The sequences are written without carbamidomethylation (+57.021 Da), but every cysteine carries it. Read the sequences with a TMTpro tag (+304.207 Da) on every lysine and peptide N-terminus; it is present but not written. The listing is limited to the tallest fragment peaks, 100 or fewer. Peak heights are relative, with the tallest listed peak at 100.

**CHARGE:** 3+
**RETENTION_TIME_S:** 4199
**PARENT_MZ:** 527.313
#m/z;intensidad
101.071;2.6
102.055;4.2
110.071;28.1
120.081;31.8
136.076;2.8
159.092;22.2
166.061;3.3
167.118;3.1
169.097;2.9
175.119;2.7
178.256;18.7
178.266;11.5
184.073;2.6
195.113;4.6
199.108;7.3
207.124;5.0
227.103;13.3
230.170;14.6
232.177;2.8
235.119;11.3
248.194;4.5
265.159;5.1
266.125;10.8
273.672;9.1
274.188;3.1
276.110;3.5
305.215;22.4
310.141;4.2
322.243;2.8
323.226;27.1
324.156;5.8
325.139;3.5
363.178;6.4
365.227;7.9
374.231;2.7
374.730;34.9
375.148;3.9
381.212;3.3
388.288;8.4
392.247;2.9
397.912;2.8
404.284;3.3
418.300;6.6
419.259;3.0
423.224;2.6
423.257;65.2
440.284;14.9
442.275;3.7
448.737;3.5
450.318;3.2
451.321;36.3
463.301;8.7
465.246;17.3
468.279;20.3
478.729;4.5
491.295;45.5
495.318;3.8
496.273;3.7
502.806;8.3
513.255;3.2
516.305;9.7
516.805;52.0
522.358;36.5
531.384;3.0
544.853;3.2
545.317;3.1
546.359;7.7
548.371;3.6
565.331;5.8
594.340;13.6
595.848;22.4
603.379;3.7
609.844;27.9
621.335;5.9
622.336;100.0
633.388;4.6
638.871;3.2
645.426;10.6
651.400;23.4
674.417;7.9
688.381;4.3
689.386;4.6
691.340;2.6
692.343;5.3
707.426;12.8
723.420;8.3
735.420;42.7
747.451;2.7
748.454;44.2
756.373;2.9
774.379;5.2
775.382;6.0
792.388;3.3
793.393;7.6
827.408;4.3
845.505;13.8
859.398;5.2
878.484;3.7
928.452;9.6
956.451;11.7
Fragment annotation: 451.32 is y1 | 522.36 is y2 | 651.40 is y3 | 748.45 is y4 | 374.73 is y4(2+) | 845.51 is y5 | 423.26 is y5(2+) | 545.32 is y7(2+) | 491.30 is b1 | 622.34 is b2 | 735.42 is b3 | 633.39 is y3-H2O | 463.30 is a1 | 594.34 is a2 | 707.43 is a3 | 167.12 is PP-CO internal | 195.11 is PP internal | 199.11 is PE-CO internal | 227.10 is PE internal | 324.16 is PPE internal | 102.06 is immonium E | 159.09 is immonium W | 305.22 is whole tag
Match: WMIPPEAK (99%)
Modifications: only the fixed ones
Matched intensity: 48%
Bond coverage: 7 of 7
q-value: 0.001
Protein match: Isocitrate dehydrogenase [NAD] subunit alpha, mitochondrial (Idh3a, Q9D6R2)
Protein's organism: Mus musculus
Precursor neutral mass: 1578.917 Da

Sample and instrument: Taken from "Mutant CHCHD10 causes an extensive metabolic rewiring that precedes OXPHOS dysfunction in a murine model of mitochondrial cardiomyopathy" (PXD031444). Sample origin: Mus musculus. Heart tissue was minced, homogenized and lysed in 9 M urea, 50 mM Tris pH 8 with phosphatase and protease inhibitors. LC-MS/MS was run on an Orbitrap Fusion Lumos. Sample details: material: heart. The protease used was trypsin. Instrument used: Orbitrap Fusion Lumos. Fragmentation used: HCD.